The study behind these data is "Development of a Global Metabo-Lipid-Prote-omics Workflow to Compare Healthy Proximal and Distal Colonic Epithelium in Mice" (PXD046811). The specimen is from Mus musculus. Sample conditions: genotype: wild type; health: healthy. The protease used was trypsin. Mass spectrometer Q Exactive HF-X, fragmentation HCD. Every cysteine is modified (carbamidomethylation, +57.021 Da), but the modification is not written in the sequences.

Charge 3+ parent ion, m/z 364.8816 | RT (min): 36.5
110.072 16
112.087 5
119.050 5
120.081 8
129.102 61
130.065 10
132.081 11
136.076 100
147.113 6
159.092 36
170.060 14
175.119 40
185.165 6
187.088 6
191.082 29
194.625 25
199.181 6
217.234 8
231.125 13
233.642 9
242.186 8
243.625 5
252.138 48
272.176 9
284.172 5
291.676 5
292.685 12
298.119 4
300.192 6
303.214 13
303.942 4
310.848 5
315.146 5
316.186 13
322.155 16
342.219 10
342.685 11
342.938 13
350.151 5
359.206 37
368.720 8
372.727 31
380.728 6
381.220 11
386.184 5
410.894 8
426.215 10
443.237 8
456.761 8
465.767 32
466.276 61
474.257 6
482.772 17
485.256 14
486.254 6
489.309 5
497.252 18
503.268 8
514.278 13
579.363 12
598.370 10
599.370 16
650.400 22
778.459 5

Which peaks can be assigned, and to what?
175.12 is y1, 303.21 is y2, 466.28 is y3, 233.64 is y3^2, 579.36 is y4, 650.40 is y5, 778.46 is y6, 482.77 is y7^2, 443.24 is b3, 514.28 is b4, 381.22 is y6-17^2, 474.26 is y7-17^2, 426.22 is b3-17, 497.25 is b4-17, 359.21 is parent-17^3, 315.15 is internal WQ, 386.18 is internal WQA, 112.09 is Imm-R-17, 136.08 is Imm-Y, 159.09 is Imm-W

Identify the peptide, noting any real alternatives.
KWQAIYKR
Chance of being right: 0.99

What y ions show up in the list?
y1, y2, y3, y4, y5, y6 and y7.

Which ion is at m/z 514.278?
m/z 514.278 is due to b4, that is, the first 4 residues (KWQA), charge 1+.

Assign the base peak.
That's Imm-Y at m/z 136.076, in other words the immonium ion of tyrosine.

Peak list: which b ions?
b3 and b4.